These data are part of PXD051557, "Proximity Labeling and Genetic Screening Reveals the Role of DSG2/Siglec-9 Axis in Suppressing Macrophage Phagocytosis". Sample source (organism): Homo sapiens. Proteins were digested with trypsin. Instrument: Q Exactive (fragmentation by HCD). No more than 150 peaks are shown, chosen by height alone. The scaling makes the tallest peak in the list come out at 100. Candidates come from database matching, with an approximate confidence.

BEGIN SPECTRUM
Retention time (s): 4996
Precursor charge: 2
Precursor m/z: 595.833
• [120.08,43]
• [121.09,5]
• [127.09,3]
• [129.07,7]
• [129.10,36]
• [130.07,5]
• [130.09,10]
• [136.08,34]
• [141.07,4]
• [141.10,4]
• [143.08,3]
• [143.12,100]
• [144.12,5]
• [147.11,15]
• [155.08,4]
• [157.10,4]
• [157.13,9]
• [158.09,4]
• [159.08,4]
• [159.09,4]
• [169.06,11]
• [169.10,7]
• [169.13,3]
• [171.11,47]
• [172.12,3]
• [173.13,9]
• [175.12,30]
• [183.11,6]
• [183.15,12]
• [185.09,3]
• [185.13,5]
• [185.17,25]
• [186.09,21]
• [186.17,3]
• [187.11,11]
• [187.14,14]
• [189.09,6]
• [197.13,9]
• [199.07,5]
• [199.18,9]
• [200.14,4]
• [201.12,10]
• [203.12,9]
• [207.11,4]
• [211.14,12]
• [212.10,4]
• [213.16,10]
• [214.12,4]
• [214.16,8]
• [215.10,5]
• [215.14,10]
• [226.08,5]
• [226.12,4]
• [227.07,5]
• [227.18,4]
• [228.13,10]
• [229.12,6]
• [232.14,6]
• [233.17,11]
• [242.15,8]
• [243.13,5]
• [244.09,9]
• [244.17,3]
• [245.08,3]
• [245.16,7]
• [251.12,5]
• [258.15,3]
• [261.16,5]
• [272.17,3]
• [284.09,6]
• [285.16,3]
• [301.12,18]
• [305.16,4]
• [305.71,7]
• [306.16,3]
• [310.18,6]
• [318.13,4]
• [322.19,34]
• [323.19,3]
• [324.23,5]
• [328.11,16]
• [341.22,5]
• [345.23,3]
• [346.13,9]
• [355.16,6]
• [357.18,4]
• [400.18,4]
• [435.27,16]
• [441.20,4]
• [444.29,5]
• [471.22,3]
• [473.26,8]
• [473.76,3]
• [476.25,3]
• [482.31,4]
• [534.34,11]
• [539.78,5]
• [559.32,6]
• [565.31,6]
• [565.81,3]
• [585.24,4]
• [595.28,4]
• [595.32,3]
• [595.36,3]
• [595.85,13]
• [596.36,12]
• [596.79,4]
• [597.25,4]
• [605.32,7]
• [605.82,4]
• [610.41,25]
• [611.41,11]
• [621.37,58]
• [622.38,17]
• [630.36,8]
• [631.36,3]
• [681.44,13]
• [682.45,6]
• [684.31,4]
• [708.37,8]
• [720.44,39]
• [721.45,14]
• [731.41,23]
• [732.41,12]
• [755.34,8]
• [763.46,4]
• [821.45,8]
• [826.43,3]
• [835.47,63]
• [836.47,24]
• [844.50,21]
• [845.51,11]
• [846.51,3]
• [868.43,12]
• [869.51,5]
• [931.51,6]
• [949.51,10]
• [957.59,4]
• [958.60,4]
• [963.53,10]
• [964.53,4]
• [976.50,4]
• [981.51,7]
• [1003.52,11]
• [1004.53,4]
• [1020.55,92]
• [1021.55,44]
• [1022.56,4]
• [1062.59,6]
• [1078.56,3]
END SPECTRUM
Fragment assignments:
| m/z | ion |
|---|---|
| 175.12 | y1+ |
| 322.19 | y2+ |
| 435.27 | y3+ |
| 534.34 | y4+ |
| 621.37 | y5+ |
| 720.44 | y6+ |
| 835.47 | y7+ |
| 963.53 | y8+ |
| 1020.55 | y9+ |
| 171.11 | b2+ |
| 228.13 | b3+ |
| 471.22 | b5+ |
| 158.09 | y1-NH3+ |
| 305.16 | y2-NH3+ |
| 473.26 | y8-H2O++ |
| 1003.52 | y9-NH3+ |
| 143.12 | a2+ |
| 200.14 | a3+ |
| 129.10 | VG-CO internal |
| 157.10 | VG internal |
| 169.10 | VS-H2O internal |
| 185.17 | VL-CO internal |
| 186.09 | GQ internal |
| 187.11 | VS internal |
| 213.16 | VL internal |
| 215.10 | DV internal |
| 233.17 | LF-CO internal |
| 244.09 | QD internal |
| 261.16 | LF internal |
| 285.16 | VGQ internal |
| 301.12 | GQD internal |
| 400.18 | VGQD internal |
| 120.08 | imm. F |
| 121.09 | imm. F isotope |
| 144.12 | a2+ isotope |
| 172.12 | b2+ isotope |
| 186.17 | VL-CO internal isotope |
| 323.19 | y2+ isotope |
| 473.76 | y8-H2O++ isotope |
| 622.38 | y5+ isotope |
| 721.45 | y6+ isotope |
| 836.47 | y7+ isotope |
| 964.53 | y8+ isotope |
| 1004.53 | y9-NH3+ isotope |
| 1021.55 | y9+ isotope |
| 1022.56 | y9+ 2nd isotope |
Candidate sequences:
#1 AVGQDVSVLFR (0.99)
Mods: none
Molecular formula: C53H87N15O16
Monoisotopic mass: 1189.6455 Da
Explained intensity: 55%
Bond coverage: 9 of 10
From protein: Chondroitin sulfate proteoglycan 4 (CSPG4, Q6UVK1)
Position in protein: 692-702
Organism: Homo sapiens
Observed mass: 1189.651 Da
Cleavage: one end was not made by the enzyme
Residues the ladder does not order: A1-V2